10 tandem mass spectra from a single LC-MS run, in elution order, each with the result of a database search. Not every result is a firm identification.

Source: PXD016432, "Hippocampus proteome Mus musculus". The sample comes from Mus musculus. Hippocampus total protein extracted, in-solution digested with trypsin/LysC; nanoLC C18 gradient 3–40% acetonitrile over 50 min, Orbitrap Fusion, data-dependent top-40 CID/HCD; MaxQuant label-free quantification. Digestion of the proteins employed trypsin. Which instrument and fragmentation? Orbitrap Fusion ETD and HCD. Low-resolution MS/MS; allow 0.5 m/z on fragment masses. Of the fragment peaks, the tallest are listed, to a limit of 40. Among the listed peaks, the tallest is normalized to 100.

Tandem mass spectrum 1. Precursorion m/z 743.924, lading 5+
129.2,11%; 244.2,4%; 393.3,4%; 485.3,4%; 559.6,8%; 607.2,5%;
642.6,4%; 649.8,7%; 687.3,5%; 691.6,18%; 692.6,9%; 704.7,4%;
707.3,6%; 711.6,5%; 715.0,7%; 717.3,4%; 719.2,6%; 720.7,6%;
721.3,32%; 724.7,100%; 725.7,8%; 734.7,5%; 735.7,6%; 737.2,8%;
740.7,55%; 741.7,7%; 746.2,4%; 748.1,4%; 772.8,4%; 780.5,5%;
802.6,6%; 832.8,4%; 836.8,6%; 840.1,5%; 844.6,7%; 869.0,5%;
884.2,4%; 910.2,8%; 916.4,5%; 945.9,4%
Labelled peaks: none
Candidate peptides: unidentified

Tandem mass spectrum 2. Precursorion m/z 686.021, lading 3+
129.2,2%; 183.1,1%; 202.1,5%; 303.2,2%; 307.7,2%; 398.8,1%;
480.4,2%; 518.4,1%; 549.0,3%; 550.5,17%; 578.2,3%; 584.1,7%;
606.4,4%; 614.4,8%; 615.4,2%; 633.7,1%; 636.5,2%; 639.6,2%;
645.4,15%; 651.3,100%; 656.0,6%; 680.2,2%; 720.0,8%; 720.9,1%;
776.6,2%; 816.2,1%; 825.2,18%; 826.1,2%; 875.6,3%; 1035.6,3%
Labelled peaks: 614.4 is y5, 307.7 is y5(2+), 202.1 is b2 +SN, 303.2 is b3 +T, 578.2 is b11(2+), 651.3 is y17-H2O(3+), 875.6 is b16-H2O(2+), 615.4 is y5 isotope
Candidate peptides:
- SNTPIKVDGKDVM(+57.02)PEVNR (very weak)
- SNTPIKVD(+57.02)GKDVMPEVNR (very weak)
Localization is not certain.

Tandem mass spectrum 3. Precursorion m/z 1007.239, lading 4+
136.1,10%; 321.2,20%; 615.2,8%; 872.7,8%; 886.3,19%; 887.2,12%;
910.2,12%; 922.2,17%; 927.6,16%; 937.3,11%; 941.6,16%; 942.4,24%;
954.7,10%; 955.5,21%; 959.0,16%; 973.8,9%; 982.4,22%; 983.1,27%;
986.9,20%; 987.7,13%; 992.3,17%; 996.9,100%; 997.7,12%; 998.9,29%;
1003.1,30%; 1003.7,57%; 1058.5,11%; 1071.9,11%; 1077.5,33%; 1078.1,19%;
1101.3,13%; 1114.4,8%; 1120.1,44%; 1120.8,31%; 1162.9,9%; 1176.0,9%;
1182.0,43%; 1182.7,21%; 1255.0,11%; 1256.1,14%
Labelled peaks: 922.2 is y17(2+), 1058.5 is y30(3+), 1077.5 is y31(3+) +G, 1101.3 is y32(3+) +A, 1120.1 is y33(3+) +G, 1182.0 is y35(3+) +GQ, 321.2 is b3 +(+43.01)-GYG, 955.5 is b10, 937.3 is b10-H2O, 927.6 is a10, 1255.0 is y37(3+) or y24-H2O(2+), 1003.1 is precursor-H2O(4+), 136.1 is Y immonium
Candidate peptides:
- (+43.01)-GYGYGQGAGTLSTDKGESLGIKHEEAPGHRPTTNPNASK (very weak)

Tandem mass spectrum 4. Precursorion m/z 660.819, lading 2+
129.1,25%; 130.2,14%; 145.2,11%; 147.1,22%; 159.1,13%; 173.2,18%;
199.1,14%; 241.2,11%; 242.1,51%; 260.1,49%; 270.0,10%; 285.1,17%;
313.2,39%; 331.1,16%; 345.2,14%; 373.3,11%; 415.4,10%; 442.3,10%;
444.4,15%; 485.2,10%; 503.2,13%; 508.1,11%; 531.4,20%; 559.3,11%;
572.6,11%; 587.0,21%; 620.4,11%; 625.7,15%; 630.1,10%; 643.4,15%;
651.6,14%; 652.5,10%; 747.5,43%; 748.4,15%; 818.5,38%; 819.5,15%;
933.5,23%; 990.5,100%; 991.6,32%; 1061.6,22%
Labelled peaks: 147.1 is y1 +K, 373.3 is y3 +LL, 444.4 is y4 +A, 531.4 is y5 +S, 747.5 is y7 +SE, 818.5 is y8 +A, 933.5 is y9 +D, 990.5 is y10 +G, 1061.6 is y11 +A, 159.1 is b1 +(+43.01)-D, 260.1 is b2 +T, 331.1 is b3 +A, 503.2 is b5 +GD, 129.1 is y1-H2O, 643.4 is y6-NH3, 313.2 is b3-H2O, 485.2 is b5-H2O, 242.1 is b2-H2O or y2-H2O, 651.6 is precursor-H2O(2+), 748.4 is y7 isotope, 819.5 is y8 isotope, 991.6 is y10 isotope
Candidate peptides:
- (+43.01)-DTAGDASESALLK (strong)
Molecular formula: C53H89N15O24; Explained intensity: 72%; Protein's organism: Mus musculus

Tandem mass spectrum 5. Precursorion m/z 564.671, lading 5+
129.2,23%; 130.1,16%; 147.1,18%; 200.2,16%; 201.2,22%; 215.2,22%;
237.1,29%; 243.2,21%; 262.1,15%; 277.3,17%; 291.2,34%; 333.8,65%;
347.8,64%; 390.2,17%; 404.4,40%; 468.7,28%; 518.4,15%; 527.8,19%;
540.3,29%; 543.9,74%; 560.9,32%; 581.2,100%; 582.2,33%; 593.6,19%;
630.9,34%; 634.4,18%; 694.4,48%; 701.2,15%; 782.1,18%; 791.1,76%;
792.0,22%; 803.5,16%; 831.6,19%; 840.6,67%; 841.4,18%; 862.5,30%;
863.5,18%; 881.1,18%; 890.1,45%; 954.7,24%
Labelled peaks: 147.1 is y1 +K, 262.1 is y2 +D, 634.4 is y5 +QDE, 543.9 is y14(3+), 581.2 is b5, 291.2 is b5(2+), 694.4 is b6 +I, 347.8 is b6(2+), 404.4 is b7(2+) +I, 468.7 is b8(2+) +E, 518.4 is b9(2+) +V, 129.2 is y1-H2O, 630.9 is b12-H2O(2+), 582.2 is b5 isotope
Candidate peptides:
- DGRDHIIEVVGSSM(+57.02)PLIGDHQDEDK (very weak)
- DGRDHIIEVVGSSMPLIGDH(+57.02)QDEDK (very weak)
Localization is not certain.

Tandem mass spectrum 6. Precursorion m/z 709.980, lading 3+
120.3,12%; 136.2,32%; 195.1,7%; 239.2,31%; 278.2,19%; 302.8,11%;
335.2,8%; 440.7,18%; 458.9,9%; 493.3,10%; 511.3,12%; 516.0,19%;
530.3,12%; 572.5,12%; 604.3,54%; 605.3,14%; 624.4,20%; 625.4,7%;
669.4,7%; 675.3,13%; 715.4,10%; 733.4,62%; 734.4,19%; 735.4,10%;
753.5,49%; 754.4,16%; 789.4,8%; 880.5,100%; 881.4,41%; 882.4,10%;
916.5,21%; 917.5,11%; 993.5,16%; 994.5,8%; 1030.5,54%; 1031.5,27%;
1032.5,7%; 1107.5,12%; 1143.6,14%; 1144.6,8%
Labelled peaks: 335.2 is y2 +C(+57.02)R, 239.2 is b2 +TH, 511.3 is b5 +NSA, 624.4 is b6 +L, 753.5 is b7 +E, 916.5 is b8 +Y, 458.9 is b8(2+), 1030.5 is b9 +N, 516.0 is b9(2+), 1143.6 is b10 +I, 572.5 is b10(2+), 493.3 is b5-H2O or y7(2+), 136.2 is Y immonium, 625.4 is b6 isotope, 754.4 is b7 isotope, 917.5 is b8 isotope, 1031.5 is b9 isotope, 1144.6 is b10 isotope
Candidate peptides:
- THNSALEYNIFEGM(+57.02)EC(+57.02)R (moderate)
- THNSALEYNIFE(+57.02)GMEC(+57.02)R (very weak)
Localization is not certain.

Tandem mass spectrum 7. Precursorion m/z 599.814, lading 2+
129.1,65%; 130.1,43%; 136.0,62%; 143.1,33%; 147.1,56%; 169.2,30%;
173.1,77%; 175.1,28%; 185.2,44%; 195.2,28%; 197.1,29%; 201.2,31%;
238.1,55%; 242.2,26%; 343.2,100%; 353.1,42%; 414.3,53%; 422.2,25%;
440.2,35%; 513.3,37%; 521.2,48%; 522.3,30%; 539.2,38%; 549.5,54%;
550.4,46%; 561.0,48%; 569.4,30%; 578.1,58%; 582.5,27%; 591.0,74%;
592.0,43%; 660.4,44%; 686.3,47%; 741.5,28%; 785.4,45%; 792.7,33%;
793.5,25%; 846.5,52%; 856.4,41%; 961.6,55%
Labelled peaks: 147.1 is y1 +K, 343.2 is y3 +PV, 414.3 is y4 +A, 513.3 is y5 +V, 660.4 is y6 +F, 846.5 is y8 +SV, 961.6 is y9 +D, 238.1 is b2 +(+43.01)-GH, 353.1 is b3 +D, 440.2 is b4 +S, 539.2 is b5 +V, 686.3 is b6 +F, 785.4 is b7 +V, 856.4 is b8 +A, 129.1 is y1-H2O, 741.5 is y7-H2O, 422.2 is b4-H2O, 521.2 is b5-H2O, 591.0 is precursor-H2O(2+)
Candidate peptides:
- (+43.01)-GHDSVFVAPVK (strong)
Molecular formula: C54H83N15O16; Explained intensity: 53%; Protein's organism: Mus musculus

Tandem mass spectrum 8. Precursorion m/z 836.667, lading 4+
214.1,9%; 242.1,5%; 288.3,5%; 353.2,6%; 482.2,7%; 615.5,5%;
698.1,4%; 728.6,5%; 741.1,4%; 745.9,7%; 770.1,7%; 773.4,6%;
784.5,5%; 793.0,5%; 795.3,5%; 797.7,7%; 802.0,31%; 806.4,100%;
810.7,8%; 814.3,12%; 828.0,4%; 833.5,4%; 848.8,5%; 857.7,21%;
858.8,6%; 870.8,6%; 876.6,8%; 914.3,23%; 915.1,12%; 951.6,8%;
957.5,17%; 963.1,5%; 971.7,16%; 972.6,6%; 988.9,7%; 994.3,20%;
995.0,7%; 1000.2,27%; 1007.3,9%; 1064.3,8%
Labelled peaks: none
Candidate peptides: unknown

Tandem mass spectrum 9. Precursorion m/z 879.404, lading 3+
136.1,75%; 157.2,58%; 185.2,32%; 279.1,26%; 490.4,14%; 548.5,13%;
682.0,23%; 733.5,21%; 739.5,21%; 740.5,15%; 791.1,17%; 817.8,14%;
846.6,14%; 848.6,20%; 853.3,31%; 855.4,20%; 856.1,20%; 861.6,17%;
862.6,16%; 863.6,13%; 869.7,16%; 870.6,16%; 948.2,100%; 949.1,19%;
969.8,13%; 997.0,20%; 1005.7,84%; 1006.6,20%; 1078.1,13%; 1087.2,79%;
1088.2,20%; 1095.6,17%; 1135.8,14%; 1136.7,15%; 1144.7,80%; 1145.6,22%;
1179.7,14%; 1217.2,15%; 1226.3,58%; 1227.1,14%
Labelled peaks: 490.4 is y4, 733.5 is y7 +AGD, 861.6 is y8 +K, 1095.6 is y10 +SF, 548.5 is y10(2+), 791.1 is y14(2+), 855.4 is y15(2+) +E, 948.2 is y17(2+) +GQ, 1005.7 is y18(2+) +D, 1087.2 is y19(2+) +Y, 1144.7 is y20(2+) +D, 1226.3 is y21(2+) +Y, 817.8 is y21(3+), 185.2 is b2 +AL, 846.6 is y15-H2O(2+), 1078.1 is y19-H2O(2+), 1217.2 is y21-H2O(2+), 157.2 is a2, 136.1 is Y immonium
Candidate peptides:
- ALYDYDGQEQDELSFKAGDELTK isolated at M+1 (weak)
- ALYDYDGQ(+0.98)EQDELSFKAGDELTK (very weak)
- ALYDYDGQEQ(+0.98)DELSFKAGDELTK (very weak)
Protein's organism: Mus musculus

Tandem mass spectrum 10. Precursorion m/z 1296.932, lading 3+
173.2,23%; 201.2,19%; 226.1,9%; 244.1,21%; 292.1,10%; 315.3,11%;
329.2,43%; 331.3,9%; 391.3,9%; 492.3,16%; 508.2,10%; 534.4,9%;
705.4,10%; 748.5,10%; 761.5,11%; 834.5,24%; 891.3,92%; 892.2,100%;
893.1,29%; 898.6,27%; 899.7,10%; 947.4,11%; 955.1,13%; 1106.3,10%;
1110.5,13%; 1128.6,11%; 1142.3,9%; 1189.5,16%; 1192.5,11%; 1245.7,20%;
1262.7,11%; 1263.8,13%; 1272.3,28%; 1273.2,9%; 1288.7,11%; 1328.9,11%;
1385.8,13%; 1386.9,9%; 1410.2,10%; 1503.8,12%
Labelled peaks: 1262.7 is y23(2+), 1192.5 is y32(3+), 201.2 is b2 +LS, 315.3 is b4 +GG, 891.3 is b17(2+), 1128.6 is b21(2+), 329.2 is y3-H2O, 1385.8 is b26-H2O(2+), 173.2 is a2
Candidate peptides:
- LSGGEGYIDFRIGDGEDDETEEC(+57.02)AGDVNQTKPSLSK (weak)
- PSLRDSSPQDSTFTGFRPHTATIDAMSSYSSDRDR (very weak)
The evidence is split between these peptides.